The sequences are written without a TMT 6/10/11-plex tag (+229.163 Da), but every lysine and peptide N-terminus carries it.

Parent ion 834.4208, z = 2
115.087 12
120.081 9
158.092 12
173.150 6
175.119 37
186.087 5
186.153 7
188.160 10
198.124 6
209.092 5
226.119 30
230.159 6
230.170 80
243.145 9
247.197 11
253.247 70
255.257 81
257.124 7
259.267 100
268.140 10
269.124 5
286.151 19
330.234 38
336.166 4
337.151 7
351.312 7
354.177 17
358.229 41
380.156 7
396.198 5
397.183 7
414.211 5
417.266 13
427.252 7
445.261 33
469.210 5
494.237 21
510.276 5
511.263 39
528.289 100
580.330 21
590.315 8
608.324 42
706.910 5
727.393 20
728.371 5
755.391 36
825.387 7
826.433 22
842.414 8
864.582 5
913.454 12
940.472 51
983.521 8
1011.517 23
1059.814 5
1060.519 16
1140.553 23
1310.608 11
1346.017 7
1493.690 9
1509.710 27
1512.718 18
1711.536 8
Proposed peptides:
- QSYFANAQ(deam)PQQR (99%)
Modified residues: deamidation on Q8; Formula: C70[13C]4H111N20[15N]O23; Matched intensity: 63%; Bond coverage: 9 of 11; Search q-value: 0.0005; Measured neutral mass: 1666.827 Da; Order not shown by the fragments: P9-Q11
Ion assignments: y4 at 528.289 | whole tag at 230.170 | b6 at 940.472 | b3 at 608.324 | b1 at 358.229 | y4-17 at 511.263 | a1 at 330.234 | y1 at 175.119 | b4 at 755.391 | b2 at 445.261 | int PQ at 226.119 | b7 at 1011.517 | b8 at 1140.553 | b5 at 826.433 | a3 at 580.330 | a4 at 727.393 | y2-17 at 286.151 | int PQQ at 354.177 | y9 at 1060.519 | a2 at 417.266 | y1-17 at 158.092 | y8 at 913.454 | y11 at 1310.608 | immonium F at 120.081 | y7 at 842.414 | a7 at 983.521 | b3-18 at 590.315 | y7-17 at 825.387 | b2-18 at 427.252 | int QQ at 257.124 | int PQ-28 at 198.124 | y3-17 at 414.211 | int AN at 186.087 | y4-18 at 510.276 | y6 at 728.371 | int SYFA at 469.210

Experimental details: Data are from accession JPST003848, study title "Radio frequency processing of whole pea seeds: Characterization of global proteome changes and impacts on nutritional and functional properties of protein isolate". Sample organism: Lathyrus oleraceus subsp. oleraceus. Conditions of this sample: material: seed protein isolate. Cleavage enzyme: trypsin. Acquisition was done on Q Exactive.